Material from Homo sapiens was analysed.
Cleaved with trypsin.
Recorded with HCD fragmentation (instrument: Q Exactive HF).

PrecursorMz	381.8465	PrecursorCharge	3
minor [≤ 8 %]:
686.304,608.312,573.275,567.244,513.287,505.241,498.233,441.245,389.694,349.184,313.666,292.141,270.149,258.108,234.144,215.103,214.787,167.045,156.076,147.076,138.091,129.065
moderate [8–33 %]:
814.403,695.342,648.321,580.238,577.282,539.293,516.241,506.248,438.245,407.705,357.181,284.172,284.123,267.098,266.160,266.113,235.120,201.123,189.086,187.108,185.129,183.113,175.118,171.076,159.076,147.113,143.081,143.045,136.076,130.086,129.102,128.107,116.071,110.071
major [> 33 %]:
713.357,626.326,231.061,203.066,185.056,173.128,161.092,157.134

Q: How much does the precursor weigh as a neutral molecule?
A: The neutral mass is 1142.518 Da, from (m/z − 1.00728) × 3.

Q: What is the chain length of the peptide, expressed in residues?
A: 11 amino acid residues.

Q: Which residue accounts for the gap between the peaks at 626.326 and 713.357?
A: Measured gap 87.031 versus residue mass 87.032: a match to serine (S).

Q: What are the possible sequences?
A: DDVTSSTGPHK
ID confidence: 0.99

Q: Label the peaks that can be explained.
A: y1 at 147.113; y2 at 284.172; y4 at 438.245; y5 at 539.293; y5²⁺ at 270.149; y6 at 626.326; y6²⁺ at 313.666; y7 at 713.357; y7²⁺ at 357.181; y8 at 814.403; y8²⁺ at 407.705; b2 at 231.061; y1-H2O at 129.102; y1-NH3 at 130.086; y2-H2O at 266.160; y6-H2O at 608.312; y7-H2O at 695.342; a2 at 203.066; TG internal at 159.076; TS-CO internal at 161.092; TS-H2O internal at 171.076; VT-CO internal at 173.128; VT-H2O internal at 183.113; DV-CO internal at 187.108; TS internal at 189.086; VT internal at 201.123; DV internal at 215.103; PH internal at 235.120; GPH internal at 292.141; imm H at 110.071

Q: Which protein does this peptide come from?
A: FK506-binding protein 15 (FKBP15, Q5T1M5), residues 1126 to 1136.

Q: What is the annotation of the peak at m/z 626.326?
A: That peak, m/z 626.326, is y6: the last 6 residues (STGPHK), charge 1+.

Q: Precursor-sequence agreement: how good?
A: Compared with the calculated m/z (381.8474), the error amounts to -2.4 ppm.

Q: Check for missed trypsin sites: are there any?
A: No, none.